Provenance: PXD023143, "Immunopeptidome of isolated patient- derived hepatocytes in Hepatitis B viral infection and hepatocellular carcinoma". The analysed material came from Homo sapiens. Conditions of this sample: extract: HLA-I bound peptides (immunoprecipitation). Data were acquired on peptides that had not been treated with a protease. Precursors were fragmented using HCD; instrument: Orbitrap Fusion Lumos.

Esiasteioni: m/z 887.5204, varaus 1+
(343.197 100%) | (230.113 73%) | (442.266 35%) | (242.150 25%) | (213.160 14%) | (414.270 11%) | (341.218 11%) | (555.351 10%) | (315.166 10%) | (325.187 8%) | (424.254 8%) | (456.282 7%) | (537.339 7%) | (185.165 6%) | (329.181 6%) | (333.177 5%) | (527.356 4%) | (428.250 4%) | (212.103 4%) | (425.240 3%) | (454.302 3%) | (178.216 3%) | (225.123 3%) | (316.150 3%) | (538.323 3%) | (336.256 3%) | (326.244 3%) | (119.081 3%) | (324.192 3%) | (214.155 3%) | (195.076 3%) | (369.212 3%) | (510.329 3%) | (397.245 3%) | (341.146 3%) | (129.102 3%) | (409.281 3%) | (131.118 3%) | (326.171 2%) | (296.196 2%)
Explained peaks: 185.165 [internal-LV-CO], 213.160 [internal-LV], 214.155 [internal-QL-CO], 230.113 [b2], 242.150 [internal-QL], 315.166 [y3-H2O], 326.244 [internal-LVL], 329.181 [internal-LQS], 333.177 [y3], 341.218 [internal-QLV], 343.197 [b3], 414.270 [a4], 424.254 [b4-H2O], 425.240 [b4-NH3], 428.250 [y4-H2O], 442.266 [b4], 454.302 [internal-QLVL], 527.356 [a5], 537.339 [b5-H2O], 538.323 [b5-NH3], 555.351 [b5]
Best candidate: TQLVLQSV (98%)
Modified residues: none
Precursor error: +0.8 ppm
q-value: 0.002
Species: Homo sapiens
Measured neutral mass: 886.513 Da